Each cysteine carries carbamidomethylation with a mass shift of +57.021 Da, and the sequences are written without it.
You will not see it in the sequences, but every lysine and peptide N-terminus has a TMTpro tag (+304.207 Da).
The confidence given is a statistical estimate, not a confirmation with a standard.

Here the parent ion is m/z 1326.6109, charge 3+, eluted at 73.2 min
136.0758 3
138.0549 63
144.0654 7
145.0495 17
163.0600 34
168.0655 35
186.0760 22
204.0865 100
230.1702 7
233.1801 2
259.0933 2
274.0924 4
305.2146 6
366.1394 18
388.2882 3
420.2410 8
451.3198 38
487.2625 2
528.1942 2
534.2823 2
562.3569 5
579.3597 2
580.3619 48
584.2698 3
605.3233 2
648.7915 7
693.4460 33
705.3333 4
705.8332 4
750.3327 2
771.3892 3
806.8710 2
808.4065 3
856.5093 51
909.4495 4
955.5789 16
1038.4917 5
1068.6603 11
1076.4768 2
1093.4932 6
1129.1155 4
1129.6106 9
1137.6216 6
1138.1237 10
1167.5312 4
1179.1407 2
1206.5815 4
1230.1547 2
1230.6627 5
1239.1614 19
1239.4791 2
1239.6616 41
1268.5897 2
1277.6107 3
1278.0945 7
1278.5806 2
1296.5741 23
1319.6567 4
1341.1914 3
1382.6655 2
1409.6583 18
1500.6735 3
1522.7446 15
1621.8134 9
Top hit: DNATEEEILVYLEK with an N-glycan of about 1703 Da, composition not settled, taking the precursor as the M+1 isotope peak
Certainty: 90%
Ion assignments:
| m/z | ion |
|---|---|
| 136.0758 | Y immonium |
| 138.0549 | oxonium HexNAc fragment |
| 144.0654 | oxonium HexNAc fragment |
| 168.0655 | oxonium HexNAc-2H2O |
| 186.0760 | oxonium HexNAc-H2O |
| 204.0865 | oxonium HexNAc |
| 259.0933 | EE internal |
| 305.2146 | whole tag |
| 366.1394 | oxonium HexHexNAc |
| 420.2410 | b(1) |
| 451.3198 | y(1) |
| 528.1942 | oxonium Hex2HexNAc |
| 534.2823 | b(2) |
| 562.3569 | y(2)-H2O |
| 580.3619 | y(2) |
| 605.3233 | b(3) |
| 693.4460 | y(3) |
| 856.5093 | y(4) |
| 955.5789 | y(5) |
| 1068.6603 | y(6) |
| 1076.4768 | b(7)-NH3 |
| 1093.4932 | b(7) |
| 1137.6216 | Y0^2+ |
| 1138.1237 | Y0^2+ M+1 |
| 1206.5815 | b(8) |
| 1239.1614 | Y1^2+ |
| 1239.6616 | Y1^2+ M+1 |
| 1319.6567 | b(9) |

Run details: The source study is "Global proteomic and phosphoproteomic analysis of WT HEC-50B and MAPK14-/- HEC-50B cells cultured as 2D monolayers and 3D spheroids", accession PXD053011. Taxon: Homo sapiens. Sample details: strain: HEC-50B; material: cells; time: 12 days culture; extract: phosphopeptides (Fe-NTA enrichment); mixed conditions: wild type and MAPK14 knockout, 2D monolayer and 3D spheroid; fraction: 1. Protease used: trypsin. The measurements used Orbitrap Exploris 480 as the mass spectrometer and HCD for fragmentation.